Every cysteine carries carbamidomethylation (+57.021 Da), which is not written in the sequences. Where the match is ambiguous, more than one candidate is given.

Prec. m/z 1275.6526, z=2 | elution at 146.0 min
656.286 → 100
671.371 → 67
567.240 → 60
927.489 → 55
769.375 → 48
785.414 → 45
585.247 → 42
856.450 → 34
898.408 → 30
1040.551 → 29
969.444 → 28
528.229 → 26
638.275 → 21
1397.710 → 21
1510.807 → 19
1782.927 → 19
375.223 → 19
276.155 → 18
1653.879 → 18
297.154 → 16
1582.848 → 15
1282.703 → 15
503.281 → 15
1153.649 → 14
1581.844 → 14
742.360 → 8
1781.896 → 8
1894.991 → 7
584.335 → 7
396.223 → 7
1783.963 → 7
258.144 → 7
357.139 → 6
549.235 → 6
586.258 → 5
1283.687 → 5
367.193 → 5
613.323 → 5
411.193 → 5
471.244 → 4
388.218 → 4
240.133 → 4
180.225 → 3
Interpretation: (-17.03)-QVTDTGAIEAALDEIIAANPAQVEK
Match confidence: firm
Chemical formula: C110H180N28O41
Calculated mass: 2549.2861 Da
Mass error: +1.8 ppm
Intensity explained: 84%
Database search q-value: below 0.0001
Protein's organism: Ruegeria pomeroyi
Neutral mass: 2549.291 Da
Residues the ladder does not order: Q1-T5, P20-A21, E24-K25
Annotated peaks:
ion	m/z
y2	276.16
y3	375.22
y4	503.28
y6	671.37
y7	785.41
y8	856.45
y9	927.49
y11	1153.65
y12	1282.70
y13	1397.71
y14	1510.81
y15	1581.84
y18	1894.99
b5	528.23
b6	585.25
b7	656.29
b8	769.38
b9	898.41
b10	969.44
y2-H2O	258.14
b6-H2O	567.24
b7-H2O	638.28
internal PAQ	297.15
internal PAQV	396.22
internal LDEI	471.24
y15 M+1	1582.85

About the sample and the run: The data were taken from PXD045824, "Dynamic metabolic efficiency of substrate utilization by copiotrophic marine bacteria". Species in the dataset: Alteromonas macleodii and Ruegeria pomeroyi DSS-3. The sample: strain: DSS-3; material: cells; medium: acetate. Digestion of the proteins employed trypsin. Run on Orbitrap Fusion.